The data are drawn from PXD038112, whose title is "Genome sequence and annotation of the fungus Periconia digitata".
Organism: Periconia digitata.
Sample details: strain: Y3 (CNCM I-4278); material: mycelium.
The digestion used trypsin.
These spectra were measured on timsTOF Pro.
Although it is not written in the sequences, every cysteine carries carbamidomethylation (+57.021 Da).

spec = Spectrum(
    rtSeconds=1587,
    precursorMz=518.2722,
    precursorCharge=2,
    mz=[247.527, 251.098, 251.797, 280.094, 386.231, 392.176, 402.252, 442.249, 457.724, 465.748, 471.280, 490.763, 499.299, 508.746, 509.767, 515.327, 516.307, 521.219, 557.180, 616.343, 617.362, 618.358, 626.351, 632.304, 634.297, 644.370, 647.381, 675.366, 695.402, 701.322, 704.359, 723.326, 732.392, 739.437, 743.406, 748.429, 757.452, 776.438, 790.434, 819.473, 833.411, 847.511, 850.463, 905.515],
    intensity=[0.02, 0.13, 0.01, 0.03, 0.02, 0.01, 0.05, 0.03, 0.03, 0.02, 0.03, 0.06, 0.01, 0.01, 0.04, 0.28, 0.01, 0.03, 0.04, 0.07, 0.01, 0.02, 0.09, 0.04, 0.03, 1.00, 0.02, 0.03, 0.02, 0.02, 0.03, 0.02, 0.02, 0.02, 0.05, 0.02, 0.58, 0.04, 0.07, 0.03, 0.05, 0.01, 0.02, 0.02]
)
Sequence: DYIEIVQR, very high, 99%
PTMs: none
Calculated mass: 1034.5397 Da
Mass error: -9.5 ppm
Cleavages seen: 4 of 7
From protein: Nudix hydrolase domain-containing protein (PDIGIT_LOCUS1832, A0A9W4U4C7)
Protein positions: 297-304
Observed mass: 1034.530 Da
Ions assigned: 402.252 (y3); 515.327 (y4); 644.370 (y5); 757.452 (y6); 392.176 (b3); 521.219 (b4); 634.297 (b5); 626.351 (y5-H2O); 739.437 (y6-H2O); 251.098 (a2); 509.767 (prec-NH3^2)